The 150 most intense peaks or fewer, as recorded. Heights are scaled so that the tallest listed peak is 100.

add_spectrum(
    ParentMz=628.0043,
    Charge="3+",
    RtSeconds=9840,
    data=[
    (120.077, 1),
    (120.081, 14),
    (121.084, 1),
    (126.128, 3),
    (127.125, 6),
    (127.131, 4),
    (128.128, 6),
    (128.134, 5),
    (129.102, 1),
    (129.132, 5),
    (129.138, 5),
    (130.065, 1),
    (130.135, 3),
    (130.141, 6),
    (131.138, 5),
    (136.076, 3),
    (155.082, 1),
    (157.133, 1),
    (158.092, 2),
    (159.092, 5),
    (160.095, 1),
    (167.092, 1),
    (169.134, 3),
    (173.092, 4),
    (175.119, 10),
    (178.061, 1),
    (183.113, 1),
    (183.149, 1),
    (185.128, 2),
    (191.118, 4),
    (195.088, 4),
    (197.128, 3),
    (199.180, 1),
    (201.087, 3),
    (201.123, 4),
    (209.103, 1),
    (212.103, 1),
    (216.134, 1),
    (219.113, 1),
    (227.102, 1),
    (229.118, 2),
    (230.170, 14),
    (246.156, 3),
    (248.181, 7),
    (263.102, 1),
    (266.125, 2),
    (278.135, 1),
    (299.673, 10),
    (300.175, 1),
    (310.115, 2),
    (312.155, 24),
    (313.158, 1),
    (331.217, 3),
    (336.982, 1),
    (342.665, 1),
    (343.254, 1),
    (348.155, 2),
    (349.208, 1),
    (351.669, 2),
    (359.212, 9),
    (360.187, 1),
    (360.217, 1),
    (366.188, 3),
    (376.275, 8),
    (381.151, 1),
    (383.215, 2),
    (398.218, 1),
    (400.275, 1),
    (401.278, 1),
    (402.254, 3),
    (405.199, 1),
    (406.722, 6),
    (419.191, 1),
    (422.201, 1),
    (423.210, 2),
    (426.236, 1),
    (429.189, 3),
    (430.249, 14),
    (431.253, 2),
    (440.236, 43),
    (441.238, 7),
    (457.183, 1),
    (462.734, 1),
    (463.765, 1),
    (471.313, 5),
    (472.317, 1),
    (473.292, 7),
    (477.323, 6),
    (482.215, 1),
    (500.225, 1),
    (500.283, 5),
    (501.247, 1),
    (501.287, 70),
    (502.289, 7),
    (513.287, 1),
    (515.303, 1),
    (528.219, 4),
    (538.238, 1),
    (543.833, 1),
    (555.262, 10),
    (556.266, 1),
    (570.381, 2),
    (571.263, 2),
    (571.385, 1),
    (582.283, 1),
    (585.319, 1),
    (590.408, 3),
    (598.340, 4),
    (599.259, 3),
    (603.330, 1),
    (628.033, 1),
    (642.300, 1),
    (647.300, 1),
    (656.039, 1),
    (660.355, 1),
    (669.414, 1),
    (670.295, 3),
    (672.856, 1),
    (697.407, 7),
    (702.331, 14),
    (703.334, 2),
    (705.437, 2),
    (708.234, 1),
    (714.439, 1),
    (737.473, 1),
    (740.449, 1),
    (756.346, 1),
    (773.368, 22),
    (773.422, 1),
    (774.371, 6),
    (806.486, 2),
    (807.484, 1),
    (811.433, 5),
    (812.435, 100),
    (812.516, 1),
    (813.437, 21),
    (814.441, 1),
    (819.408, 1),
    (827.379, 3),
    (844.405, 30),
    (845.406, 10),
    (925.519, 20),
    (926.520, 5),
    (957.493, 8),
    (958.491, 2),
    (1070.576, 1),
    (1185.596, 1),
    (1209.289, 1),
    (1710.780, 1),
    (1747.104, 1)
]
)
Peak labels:
ion	m/z
y1	175.119
y2	246.156
y3	383.215
y4	440.236
y5	555.262
y5 2+	278.135
y6	702.331
y6 2+	351.669
y7	773.368
y8	844.405
y9	957.493
y10	1070.576
y11	1185.596
b1	359.212
b2	430.249
b3	501.287
b4	598.340
b5	697.407
b6	812.435
b7	925.519
y1-NH3	158.092
y3-NH3	366.188
y4-NH3	423.210
y5-NH3	538.238
y6-H2O 2+	342.665
y7-NH3	756.346
y8-NH3	827.379
a1	331.217
a2	402.254
a3	473.292
a5	669.414
LA-CO internal	157.133
GH-CO internal	167.092
PV-CO internal	169.134
LA internal	185.128
AF-CO internal	191.118
GH internal	195.088
PV internal	197.128
DL-CO internal	201.123
HA internal	209.103
AF internal	219.113
DL internal	229.118
FD internal	263.102
GHA internal	266.125
DGH internal	310.115
PVD internal	312.155
DGHA internal	381.151
FDGH internal	457.183
imm F	120.081
whole tag	230.170
reporter	126.128
reporter	127.125
reporter	127.131
reporter	128.128
reporter	128.134
reporter	129.132
reporter	129.138
reporter	130.135
reporter	130.141
reporter	131.138
imm F M+1	121.084
PVD internal M+1	313.158
b1 M+1	360.217
b2 M+1	431.253
y4 M+1	441.238
b3 M+1	502.289
y5 M+1	556.266
y6 M+1	703.334
y7 M+1	774.371
b6 M+1	813.437
b6 M+2	814.441
y8 M+1	845.406
b7 M+1	926.520
y9 M+1	958.491
Suggested sequence: (tmt)-EAAPVDLLAAFDGHAR (0.99)
Modified residues: a TMT 6/10/11-plex tag on the N-terminus
Monoisotopic mass: 1880.9948 Da
Precursor error: -2.0 ppm
Cleavages seen: 15 of 15
Protein's organism: Homo sapiens

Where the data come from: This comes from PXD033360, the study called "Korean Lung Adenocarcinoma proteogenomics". Sample from Homo sapiens. Sample details: material: lung tissue; clinical group: never-smoker lung adenocarcinoma without EGFR or ALK alteration; extract: tryptic peptides, high-pH reversed-phase fraction, global proteome; fraction: 14. Peptides were produced with trypsin as the protease. Acquisition details: instrument Q Exactive, fragmentation HCD.